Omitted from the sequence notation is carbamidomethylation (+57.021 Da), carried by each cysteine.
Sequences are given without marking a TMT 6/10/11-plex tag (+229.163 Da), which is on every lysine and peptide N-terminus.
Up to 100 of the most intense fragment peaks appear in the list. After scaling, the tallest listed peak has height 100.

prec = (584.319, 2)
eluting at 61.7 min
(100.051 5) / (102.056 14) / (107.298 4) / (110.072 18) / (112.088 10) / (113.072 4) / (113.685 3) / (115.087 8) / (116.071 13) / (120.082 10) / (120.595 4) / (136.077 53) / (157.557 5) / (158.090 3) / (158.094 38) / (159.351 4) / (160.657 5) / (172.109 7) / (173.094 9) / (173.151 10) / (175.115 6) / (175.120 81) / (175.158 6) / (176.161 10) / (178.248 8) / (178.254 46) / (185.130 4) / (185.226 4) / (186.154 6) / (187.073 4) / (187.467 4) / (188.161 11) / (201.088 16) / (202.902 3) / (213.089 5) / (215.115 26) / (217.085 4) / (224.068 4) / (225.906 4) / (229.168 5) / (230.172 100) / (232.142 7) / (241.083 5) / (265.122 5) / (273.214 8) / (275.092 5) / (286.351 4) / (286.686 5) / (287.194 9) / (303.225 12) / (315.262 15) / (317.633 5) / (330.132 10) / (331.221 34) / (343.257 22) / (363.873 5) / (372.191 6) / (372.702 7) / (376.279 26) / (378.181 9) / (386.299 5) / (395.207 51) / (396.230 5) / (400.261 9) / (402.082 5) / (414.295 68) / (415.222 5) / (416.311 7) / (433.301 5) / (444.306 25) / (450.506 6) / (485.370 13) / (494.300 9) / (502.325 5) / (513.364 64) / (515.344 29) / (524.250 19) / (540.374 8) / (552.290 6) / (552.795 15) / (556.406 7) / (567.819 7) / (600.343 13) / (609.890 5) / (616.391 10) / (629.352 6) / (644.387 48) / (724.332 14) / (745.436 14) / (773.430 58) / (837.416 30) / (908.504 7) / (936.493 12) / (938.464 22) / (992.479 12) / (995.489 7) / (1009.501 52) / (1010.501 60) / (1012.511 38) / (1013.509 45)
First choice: TIAEEYGR (very strong, 99%)
Chemical formula: C48[13C]4H83N12[15N]O17
Theoretical neutral mass: 1166.6134 Da
Intensity explained: 45%
Protein match: cysteine desulfurase (Dhaf_3910, B8FSD7)
Residues: 369-376
Fragment matches: 230.172 = whole tag | 175.120 = y1 | 773.430 = b5 | 136.077 = imm Y | 395.207 = y3 | 644.387 = b4 | 158.094 = y1-NH3 | 331.221 = b1 | 837.416 = y7 | 515.344 = b3 | 215.115 = y2-NH3 | 444.306 = b2 | 524.250 = y4 | 102.056 = imm E | 745.436 = a5 | 724.332 = y6 | 936.493 = b6 | 303.225 = a1 | 112.088 = imm R-NH3 | 330.132 = internal AEE | 616.391 = a4 | 378.181 = y3-NH3 | 232.142 = y2 | 908.504 = a6 | 416.311 = a2

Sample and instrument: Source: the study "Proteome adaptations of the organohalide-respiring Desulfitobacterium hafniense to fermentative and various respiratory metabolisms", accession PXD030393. Sample species: Desulfitobacterium hafniense DCB-2. Digestion was done with trypsin. Instrument used: Orbitrap Fusion Lumos. Fragmentation used: HCD.